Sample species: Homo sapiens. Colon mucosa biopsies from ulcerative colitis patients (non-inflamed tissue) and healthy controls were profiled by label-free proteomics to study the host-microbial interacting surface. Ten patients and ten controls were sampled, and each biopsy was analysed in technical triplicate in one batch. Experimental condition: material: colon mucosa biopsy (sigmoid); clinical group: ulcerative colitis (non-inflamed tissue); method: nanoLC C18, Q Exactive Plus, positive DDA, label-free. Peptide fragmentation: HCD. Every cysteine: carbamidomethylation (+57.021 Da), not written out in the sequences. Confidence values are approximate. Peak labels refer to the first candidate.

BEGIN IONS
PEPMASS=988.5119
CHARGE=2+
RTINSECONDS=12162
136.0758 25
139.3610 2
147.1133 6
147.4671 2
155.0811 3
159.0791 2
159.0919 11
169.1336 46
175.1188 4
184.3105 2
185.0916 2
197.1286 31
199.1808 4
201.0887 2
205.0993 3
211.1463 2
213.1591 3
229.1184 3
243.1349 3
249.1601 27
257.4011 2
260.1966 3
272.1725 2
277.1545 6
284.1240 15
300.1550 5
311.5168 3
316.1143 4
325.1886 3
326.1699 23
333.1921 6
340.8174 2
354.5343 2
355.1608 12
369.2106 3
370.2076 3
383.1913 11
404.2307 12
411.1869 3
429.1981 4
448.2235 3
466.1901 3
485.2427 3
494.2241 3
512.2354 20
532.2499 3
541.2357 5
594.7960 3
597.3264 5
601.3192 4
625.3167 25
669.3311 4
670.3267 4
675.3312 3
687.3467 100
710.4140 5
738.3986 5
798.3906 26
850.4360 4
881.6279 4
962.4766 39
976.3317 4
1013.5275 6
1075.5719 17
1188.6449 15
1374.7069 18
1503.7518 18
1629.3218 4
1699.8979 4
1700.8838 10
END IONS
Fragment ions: y1+ 147.1133 | y2+ 333.1921 | y3+ 404.2307 | y6+ 687.3467 | y8+ 962.4766 | y9+ 1075.5719 | y10+ 1188.6449 | y12+ 1374.7069 | y13+ 1503.7518 | y15++ 850.4360 | b2+ 277.1545 | y6-H2O+ 669.3311 | y6-NH3+ 670.3267 | a2+ 249.1601 | int PG 155.0811 | int PV-CO 169.1336 | int PV 197.1286 | int EA 201.0887 | int IP 211.1463 | int VE 229.1184 | int EL 243.1349 | int PGE 284.1240 | int GEL 300.1550 | int EGE 316.1143 | int PVE 326.1699 | int PGEA 355.1608 | int PVEG 383.1913 | int EGEL 429.1981 | int PVEGE 512.2354 | int PVEGEL 625.3167 | imm(Y) 136.0758 | imm(W) 159.0919
Top hit: YIPVEGELLFQPGEAWK, 0.99
Mods: none; Molecular formula: C95H138N20O26; Calculated monoisotopic mass: 1975.0091 Da; Mass error: +0.1 ppm; Intensity explained: 78%; Taxon: Homo sapiens; Neutral mass: 1975.009 Da; Residues whose order the peaks leave open: Y1-I2, P3-V4, G6-E7, F10-Q11, P12-E14